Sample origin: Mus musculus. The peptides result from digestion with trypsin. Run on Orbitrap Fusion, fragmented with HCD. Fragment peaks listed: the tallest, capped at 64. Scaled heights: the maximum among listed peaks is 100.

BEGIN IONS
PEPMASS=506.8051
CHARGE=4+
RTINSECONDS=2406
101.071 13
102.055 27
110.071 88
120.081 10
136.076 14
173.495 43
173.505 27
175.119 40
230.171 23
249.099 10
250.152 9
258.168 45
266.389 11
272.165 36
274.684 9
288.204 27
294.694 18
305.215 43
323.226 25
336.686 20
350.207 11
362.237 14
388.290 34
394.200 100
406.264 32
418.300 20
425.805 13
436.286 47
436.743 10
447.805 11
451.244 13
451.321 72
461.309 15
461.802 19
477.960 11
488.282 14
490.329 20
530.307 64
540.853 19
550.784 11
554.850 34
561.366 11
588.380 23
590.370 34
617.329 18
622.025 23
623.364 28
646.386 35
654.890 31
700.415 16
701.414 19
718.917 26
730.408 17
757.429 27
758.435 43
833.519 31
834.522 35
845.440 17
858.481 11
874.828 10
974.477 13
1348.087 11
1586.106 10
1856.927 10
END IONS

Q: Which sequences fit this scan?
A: [+304.2071]-LK[+304.2071]EEAEQHK[+304.2071] (confidence 0.99)

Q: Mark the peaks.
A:
immonium Q 101.071
immonium E 102.055
immonium H 110.071
y(2)^2+ 294.694
intact tag 305.215
y(3)-NH3^2+ 350.207
b(1) 418.300
b(2)^2+ 425.805
y(1) 451.321
b(3)^2+ 490.329
b(4)^2+ 554.850
y(2) 588.380
b(5)^2+ 590.370
b(6)^2+ 654.890
b(7)^2+ 718.917

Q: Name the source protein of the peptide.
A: NF-kappa-B essential modulator (Ikbkg, O88522), residues 277 to 285.